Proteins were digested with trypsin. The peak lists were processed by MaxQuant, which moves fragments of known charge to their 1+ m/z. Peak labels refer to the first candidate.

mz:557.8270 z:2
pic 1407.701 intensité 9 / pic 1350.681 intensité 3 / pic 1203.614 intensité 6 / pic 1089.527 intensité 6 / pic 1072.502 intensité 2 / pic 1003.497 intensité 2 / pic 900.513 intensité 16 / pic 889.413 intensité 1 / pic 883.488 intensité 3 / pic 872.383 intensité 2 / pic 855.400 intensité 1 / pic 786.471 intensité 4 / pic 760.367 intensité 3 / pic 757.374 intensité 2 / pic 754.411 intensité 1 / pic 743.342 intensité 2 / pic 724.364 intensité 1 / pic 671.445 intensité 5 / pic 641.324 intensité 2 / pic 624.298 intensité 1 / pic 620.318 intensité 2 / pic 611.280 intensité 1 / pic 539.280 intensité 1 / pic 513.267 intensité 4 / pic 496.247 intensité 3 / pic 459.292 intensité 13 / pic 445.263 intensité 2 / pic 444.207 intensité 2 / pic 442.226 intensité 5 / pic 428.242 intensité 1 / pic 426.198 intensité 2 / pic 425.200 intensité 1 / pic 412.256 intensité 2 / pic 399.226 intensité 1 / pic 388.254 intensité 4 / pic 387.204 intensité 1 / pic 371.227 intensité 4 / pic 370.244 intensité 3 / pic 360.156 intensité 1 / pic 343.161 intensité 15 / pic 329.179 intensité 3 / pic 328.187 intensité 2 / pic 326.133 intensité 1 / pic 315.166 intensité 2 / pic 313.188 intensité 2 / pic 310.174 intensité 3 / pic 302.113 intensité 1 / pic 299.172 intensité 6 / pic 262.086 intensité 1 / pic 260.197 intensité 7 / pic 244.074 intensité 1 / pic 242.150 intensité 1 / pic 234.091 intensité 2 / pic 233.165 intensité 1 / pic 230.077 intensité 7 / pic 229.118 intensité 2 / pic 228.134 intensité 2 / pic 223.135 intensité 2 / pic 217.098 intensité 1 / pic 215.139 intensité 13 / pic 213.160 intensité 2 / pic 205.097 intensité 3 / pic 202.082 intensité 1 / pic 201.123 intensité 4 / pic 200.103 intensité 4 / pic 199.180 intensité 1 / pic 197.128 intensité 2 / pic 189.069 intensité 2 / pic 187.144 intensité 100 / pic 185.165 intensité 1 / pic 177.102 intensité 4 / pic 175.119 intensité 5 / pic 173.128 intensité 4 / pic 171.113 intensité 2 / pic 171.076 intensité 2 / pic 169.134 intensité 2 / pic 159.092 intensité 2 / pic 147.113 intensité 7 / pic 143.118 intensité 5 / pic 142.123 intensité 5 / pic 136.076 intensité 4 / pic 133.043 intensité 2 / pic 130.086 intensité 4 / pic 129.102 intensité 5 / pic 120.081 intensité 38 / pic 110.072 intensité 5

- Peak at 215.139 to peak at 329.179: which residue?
  The spacing of 114.040 matches asparagine (N), whose residue mass is 114.043.

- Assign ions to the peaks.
  129.102: y1-H2O
130.086: y1-NH3
143.118: int VA-CO
147.113: y1
171.113: int VA
185.165: int IV-CO
187.144: a2
197.128: b2-H2O
200.103: int AQ
201.123: int DI-CO
202.082: int ND-CO
213.160: int IV
215.139: b2
228.134: int IN
229.118: int DI
230.077: int ND
242.150: int QL
260.197: y2
299.172: int VAQ
313.188: int AQL
328.187: int DIV
329.179: b3
343.161: int IND
370.244: y3-H2O
371.227: y3-NH3
388.254: y3
399.226: int DIVA
412.256: int IVAQ
426.198: b4-H2O
442.226: int NDIV
444.207: b4
459.292: y4
539.280: b5-H2O
671.445: y6
786.471: y7
883.488: y8-NH3
900.513: y8

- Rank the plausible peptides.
    TINDIVAQLK	99%

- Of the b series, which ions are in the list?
  b2, b3 and b4.

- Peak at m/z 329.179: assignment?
  The ion b3 gives the peak at m/z 329.179; it corresponds to the first 3 residues (TIN), charge 1+.